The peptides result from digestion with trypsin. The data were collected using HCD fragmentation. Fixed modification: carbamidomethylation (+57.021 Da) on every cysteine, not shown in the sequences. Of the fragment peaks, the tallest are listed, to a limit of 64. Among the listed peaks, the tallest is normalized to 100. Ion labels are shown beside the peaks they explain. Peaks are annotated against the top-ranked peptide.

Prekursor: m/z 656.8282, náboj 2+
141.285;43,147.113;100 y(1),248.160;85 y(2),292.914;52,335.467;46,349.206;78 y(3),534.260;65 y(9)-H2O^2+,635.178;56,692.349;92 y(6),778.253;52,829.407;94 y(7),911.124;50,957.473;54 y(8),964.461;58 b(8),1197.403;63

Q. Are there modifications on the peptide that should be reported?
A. No modification to report.

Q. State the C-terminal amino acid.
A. K = lysine.

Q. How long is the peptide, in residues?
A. It has 11 residues.

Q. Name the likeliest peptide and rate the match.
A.
- LNQQHDVETTK | near certain

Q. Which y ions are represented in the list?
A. y1, y2, y3, y6, y7 and y8.

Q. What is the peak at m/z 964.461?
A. m/z 964.461 represents b(8), namely the first 8 residues (LNQQHDVE), charge 1+.

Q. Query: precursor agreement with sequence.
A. Error 0.0 ppm vs. calculated m/z 656.8282.

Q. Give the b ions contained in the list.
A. b8.